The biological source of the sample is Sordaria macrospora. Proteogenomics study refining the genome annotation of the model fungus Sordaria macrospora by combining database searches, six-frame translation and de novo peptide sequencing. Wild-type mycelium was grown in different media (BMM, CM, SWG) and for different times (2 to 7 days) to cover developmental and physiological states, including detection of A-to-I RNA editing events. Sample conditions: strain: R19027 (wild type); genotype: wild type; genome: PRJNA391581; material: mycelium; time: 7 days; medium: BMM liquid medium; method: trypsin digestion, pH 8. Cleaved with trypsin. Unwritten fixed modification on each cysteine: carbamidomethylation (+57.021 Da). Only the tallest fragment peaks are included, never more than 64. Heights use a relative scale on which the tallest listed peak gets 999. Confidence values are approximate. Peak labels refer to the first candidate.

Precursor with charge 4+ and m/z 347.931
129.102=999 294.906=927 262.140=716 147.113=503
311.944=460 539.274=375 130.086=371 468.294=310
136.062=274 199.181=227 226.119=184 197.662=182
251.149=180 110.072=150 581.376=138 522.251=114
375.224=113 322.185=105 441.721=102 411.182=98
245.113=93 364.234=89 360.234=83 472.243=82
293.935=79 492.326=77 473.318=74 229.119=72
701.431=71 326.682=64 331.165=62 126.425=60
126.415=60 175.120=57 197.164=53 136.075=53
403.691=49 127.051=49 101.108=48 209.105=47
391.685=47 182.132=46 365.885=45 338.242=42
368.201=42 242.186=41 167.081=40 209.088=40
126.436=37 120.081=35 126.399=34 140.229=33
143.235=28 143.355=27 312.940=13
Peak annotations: 147.113 y1 +K, 262.140 y2 +D, 375.224 y3 +I, 242.186 b2 +KL, 539.274 b4 +CH, 326.682 b5 2+ +L, 129.102 y1-H2O, 130.086 y1-NH3, 245.113 y2-NH3, 472.243 y4-NH3, 522.251 b4-NH3, 391.685 b6-NH3 2+, 441.721 b7-H2O 2+, 101.108 a1, 411.182 internal LCH, 110.072 Imm-H
Top hit: KLCHLM(ox)TNIDK
Match probability: 0.99
Modifications: oxidation on M6; Monoisotopic mass: 1387.6952 Da; Share of listed intensity explained: 47%; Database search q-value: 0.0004; Protein: isopentenyl-diphosphate Delta-isomerase (SMACR_04800, A0A8S9A3L4); Neutral mass: 1387.695 Da; Stretches of unproven order: K1-L2, C3-H4, M6-N8